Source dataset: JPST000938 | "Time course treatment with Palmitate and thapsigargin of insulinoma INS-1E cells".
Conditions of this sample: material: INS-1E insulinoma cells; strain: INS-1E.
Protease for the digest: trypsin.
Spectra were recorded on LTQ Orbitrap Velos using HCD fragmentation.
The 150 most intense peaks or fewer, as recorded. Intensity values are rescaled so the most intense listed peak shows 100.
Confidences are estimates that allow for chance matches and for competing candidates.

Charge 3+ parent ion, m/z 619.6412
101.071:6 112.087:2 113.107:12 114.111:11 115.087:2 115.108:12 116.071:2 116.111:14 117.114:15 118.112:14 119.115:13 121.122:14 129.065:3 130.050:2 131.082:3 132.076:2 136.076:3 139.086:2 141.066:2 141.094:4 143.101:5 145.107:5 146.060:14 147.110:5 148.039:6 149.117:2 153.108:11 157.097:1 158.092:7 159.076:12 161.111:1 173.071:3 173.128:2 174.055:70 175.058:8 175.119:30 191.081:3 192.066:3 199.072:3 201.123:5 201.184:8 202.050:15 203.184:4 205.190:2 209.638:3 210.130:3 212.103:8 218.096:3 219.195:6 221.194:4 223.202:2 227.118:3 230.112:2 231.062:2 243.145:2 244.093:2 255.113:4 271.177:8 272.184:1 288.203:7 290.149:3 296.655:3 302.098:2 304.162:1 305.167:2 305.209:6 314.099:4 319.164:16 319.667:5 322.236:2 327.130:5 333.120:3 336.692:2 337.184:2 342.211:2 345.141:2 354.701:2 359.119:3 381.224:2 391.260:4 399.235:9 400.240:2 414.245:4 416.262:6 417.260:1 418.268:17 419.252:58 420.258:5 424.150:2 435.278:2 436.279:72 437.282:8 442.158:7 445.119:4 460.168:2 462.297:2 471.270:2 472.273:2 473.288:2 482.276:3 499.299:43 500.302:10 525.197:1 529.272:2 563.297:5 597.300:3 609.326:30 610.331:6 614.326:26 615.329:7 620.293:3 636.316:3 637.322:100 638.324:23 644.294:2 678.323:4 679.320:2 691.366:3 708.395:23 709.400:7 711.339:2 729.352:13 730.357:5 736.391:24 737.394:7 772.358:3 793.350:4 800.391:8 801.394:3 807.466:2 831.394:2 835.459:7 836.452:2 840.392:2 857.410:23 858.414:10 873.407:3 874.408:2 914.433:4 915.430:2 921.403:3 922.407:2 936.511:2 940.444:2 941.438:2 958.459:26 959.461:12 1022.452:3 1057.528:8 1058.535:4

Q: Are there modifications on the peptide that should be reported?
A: Yes: an iTRAQ 8-plex tag on the N-terminus, dioxidation on W2 and oxidation on M10.

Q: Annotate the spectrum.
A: b2 = 637.32 | b1 = 419.25 | y4-CH4SO = 499.30 | a2 = 609.33 | y1 = 175.12 | y5-CH4SO = 614.33 | y9-CH4SO = 958.46 | b3 = 736.39 | y8-CH4SO = 857.41 | a3 = 708.40 | b2 iso1 = 638.32 | reporter = 117.11 | reporter = 118.11 | reporter = 121.12 | reporter = 116.11 | y6-CH4SO = 729.35 | reporter = 119.12 | reporter = 115.11 | y9-CH4SO iso1 = 959.46 | reporter = 113.11 | reporter = 114.11 | y8-CH4SO iso1 = 858.41 | y4-CH4SO iso1 = 500.30 | y3-NH3 = 399.24 | y10-CH4SO = 1057.53 | y7-CH4SO = 800.39 | internal TGA-H2O = 212.10 | y2-NH3 = 271.18 | y5-CH4SO iso1 = 615.33 | y1-NH3 = 158.09 | b3 iso1 = 737.39 | a3 iso1 = 709.40 | y2 = 288.20 | b4 = 835.46 | imm Q = 101.07 | y3 = 416.26 | a2 iso1 = 610.33 | cleaved tag = 305.21 | y4 = 563.30 | y6-CH4SO iso1 = 730.36 | b1 iso1 = 420.26 | y5 = 678.32 | y10-CH4SO iso1 = 1058.54 | a1 = 391.26 | y6 = 793.35 | y8 = 921.40 | y9 = 1022.45 | internal GADD = 359.12 | y7-CH4SO iso1 = 801.39 | internal ADD = 302.10 | internal TGAD = 345.14 | b5 = 936.51 | internal TGA = 230.11 | imm R-NH3 = 112.09 | a4 = 807.47 | b4 iso1 = 836.45 | y8 iso1 = 922.41 | internal GAD = 244.09 | y3-NH3 iso1 = 400.24 | y5 iso1 = 679.32 | y3 iso1 = 417.26 | y2-NH3 iso1 = 272.18

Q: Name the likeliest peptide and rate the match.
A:
1. [+304.2054]-NW[+31.9898]VVTGADDM[+15.9949]QIR	good, 90%

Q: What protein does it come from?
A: Coatomer subunit beta' (Copb2, O35142, Rattus norvegicus), residues 70 to 82.

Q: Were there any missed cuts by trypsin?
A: No missed sites.

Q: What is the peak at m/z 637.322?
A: m/z 637.322, ion b2, the first 2 residues (NW), charge 1+.